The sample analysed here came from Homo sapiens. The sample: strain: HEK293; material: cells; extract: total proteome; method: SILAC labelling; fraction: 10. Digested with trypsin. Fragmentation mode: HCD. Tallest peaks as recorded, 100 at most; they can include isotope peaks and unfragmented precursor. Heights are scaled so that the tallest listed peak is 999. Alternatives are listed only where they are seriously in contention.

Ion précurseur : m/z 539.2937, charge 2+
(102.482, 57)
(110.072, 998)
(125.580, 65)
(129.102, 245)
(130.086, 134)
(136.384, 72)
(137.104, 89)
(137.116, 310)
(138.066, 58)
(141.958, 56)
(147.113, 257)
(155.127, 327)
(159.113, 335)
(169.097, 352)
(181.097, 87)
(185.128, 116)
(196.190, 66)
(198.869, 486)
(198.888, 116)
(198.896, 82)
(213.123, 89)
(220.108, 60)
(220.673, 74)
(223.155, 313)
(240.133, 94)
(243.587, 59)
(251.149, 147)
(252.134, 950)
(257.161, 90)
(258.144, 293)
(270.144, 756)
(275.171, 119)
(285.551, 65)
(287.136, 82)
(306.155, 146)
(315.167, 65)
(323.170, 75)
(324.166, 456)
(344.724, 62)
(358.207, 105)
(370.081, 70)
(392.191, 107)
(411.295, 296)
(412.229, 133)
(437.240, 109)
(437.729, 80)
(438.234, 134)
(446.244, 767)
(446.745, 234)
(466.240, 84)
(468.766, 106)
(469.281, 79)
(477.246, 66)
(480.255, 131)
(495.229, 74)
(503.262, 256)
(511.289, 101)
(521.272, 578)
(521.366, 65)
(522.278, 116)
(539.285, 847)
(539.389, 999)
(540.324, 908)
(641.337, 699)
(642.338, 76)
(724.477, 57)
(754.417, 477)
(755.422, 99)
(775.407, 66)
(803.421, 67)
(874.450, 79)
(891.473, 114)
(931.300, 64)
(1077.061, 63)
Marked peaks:
mz,ion
110.072,immonium H
446.244,y7²⁺
641.337,y5
754.417,y6
324.166,b3
169.097,b2-H2O
159.113,a2
223.155,internal HL-CO
258.144,y2-NH3
147.113,y1
129.102,y1-H2O
446.745,y7²⁺+i
251.149,internal HL
306.155,b3-H2O
130.086,y1-NH3
412.229,y3
480.255,internal HLTQ
275.171,y2
522.278,y4-H2O
891.473,y7
437.240,y7-H2O²⁺
755.422,y6+i
257.161,y2-H2O
466.240,b8²⁺
437.729,y7-NH3²⁺
874.450,y7-NH3
642.338,y5+i
495.229,internal TQHQ
803.421,b7
Peptide: SVHLTQHQK
Assignment confidence: 0.99
Elemental formula: C46H76N16O14; Error: +0.1 ppm; Bond coverage: 6 of 8